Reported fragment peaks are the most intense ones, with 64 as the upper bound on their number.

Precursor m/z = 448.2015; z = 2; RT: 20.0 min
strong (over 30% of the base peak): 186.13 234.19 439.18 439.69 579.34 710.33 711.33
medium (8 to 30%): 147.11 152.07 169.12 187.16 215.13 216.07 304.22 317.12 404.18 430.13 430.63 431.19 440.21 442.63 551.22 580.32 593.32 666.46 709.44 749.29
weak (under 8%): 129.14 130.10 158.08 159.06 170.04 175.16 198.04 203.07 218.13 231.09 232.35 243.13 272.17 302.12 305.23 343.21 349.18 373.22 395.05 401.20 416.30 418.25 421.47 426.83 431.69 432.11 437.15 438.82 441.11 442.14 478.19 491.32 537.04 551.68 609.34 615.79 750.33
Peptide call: GQMTEMAK
Estimated confidence: very high, 99%
Modifications: none | Intensity explained: 49% | Backbone bonds with an ion: 6 of 7 | Protein match: EF-hand domain-containing protein (AB1Y20_006046, A0AB34J3R9) | Location: 85-92 | Organism: Prymnesium parvum | Residues whose order the peaks leave open: G1-Q2
Matched peaks:
ion	m/z
y6	710.33
parent-H2O²⁺	439.69
b2	186.13
y6 13C	711.33
y5	579.34
b2-NH3	169.12
b3	317.12
y5 13C	580.32
y1	147.11
b7	749.29
y4	478.19
b7 13C	750.33
y1-H2O	129.14
y2	218.13
b4	418.25
b4-NH3	401.20
a2	158.08
y3	349.18

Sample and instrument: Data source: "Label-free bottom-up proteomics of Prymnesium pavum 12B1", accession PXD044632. Source species: Prymnesium parvum. Experimental condition: strain: 12B1; material: lyophilized cell pellet; extract: tryptic peptides (urea/SDS lysate). Enzymatic digestion was performed using trypsin. The peptide ions were fragmented by CID; the mass spectrometer was Orbitrap Fusion. Fragment tolerance: 0.5 m/z.